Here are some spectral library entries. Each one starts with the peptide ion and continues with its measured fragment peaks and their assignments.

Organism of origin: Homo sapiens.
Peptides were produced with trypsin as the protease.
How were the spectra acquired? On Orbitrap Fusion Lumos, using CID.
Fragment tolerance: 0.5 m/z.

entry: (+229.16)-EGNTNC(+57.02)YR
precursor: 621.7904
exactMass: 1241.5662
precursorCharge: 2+
peak_mz: [230.24,321.24,331.25,338.29,359.19,407.75,453.27,457.96,466.69,481.25,498.22,530.27,572.77,576.36,590.88,592.07,595.00,599.84,600.63,601.42,603.60,604.44,613.13,631.42,713.41,745.45,814.52,827.39,877.42,884.42,905.45,995.51,1013.47,1040.54,1068.47,1084.50,1085.46,1086.47,1087.53,1088.49]
RelativeIntensity: [9.5,4.1,7.2,3.6,14.1,5.2,8.6,3.6,4.2,5.8,5.7,12.3,3.9,20.4,6.7,5.1,6.7,25.0,44.0,6.3,8.4,6.8,100.0,7.3,4.7,19.3,6.7,3.9,4.7,32.7,24.3,4.3,12.6,5.9,23.9,15.7,30.8,29.4,11.1,22.8]
annotation: [null,"y2-NH3","a1","y2","b1",null,null,null,null,"y3-NH3","y3","b3",null,null,null,null,null,null,null,null,null,null,"prec-H2O^2","b4","y5","b5",null,"y6","a6","y7","b6",null,null,"a7","b7",null,null,null,null,null]
Estimated probability: 99%

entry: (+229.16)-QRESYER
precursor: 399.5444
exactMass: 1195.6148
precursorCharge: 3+
peak_mz: [175.22,257.75,266.84,304.29,308.40,322.23,345.30,358.35,365.88,367.30,372.91,374.22,375.37,376.48,378.46,379.96,382.26,385.67,388.16,389.60,390.65,393.83,426.88,433.41,447.43,453.29,467.30,475.69,484.40,497.70,498.40,511.81,512.41,519.67,520.66,521.48,522.38,554.32,590.47,683.35]
RelativeIntensity: [19.8,7.1,3.2,5.5,7.3,6.1,4.5,6.5,4.0,4.9,8.8,8.6,4.1,3.4,100.0,13.2,4.1,5.2,6.3,6.0,4.6,18.8,4.2,9.9,11.5,3.8,8.5,3.6,5.2,22.2,5.8,72.6,24.1,4.5,56.0,30.9,3.5,12.1,5.5,4.4]
annotation: ["y1","b2^2",null,"y2",null,"b3^2",null,"b1","b4^2",null,null,null,null,null,null,null,null,null,null,null,null,"prec-H2O^3",null,null,"b5^2",null,"y3",null,null,null,null,"b6^2",null,null,null,null,null,"y4",null,"y5"]
Estimated probability: 99%

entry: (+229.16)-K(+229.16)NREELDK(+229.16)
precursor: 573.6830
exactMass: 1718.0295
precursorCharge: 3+
peak_mz: [230.19,376.31,408.34,420.50,429.43,443.59,493.80,515.58,521.38,522.21,540.39,544.69,549.20,550.21,553.73,556.32,558.47,559.53,560.29,561.66,562.50,564.72,565.45,568.02,604.42,607.41,623.80,664.03,664.92,672.56,681.55,736.52,745.61,772.66,773.72,774.51,781.27,782.16,783.04,862.48]
RelativeIntensity: [9.0,33.2,6.0,9.2,7.2,4.9,7.9,9.8,7.8,5.0,7.7,20.7,32.0,7.9,19.6,6.0,26.5,9.3,5.7,5.3,13.7,14.2,5.0,100.0,11.5,6.6,7.9,9.5,5.6,79.4,16.8,5.2,8.6,11.7,17.8,4.7,41.4,67.7,43.4,4.7]
annotation: [null,"y1",null,null,"b3^2",null,"b4^2",null,null,null,null,null,null,null,null,null,"b5^2",null,null,null,null,null,null,"prec-H2O^3","y3",null,null,null,null,"b7^2",null,null,null,null,null,null,null,null,null,"y5"]
Estimated probability: 95%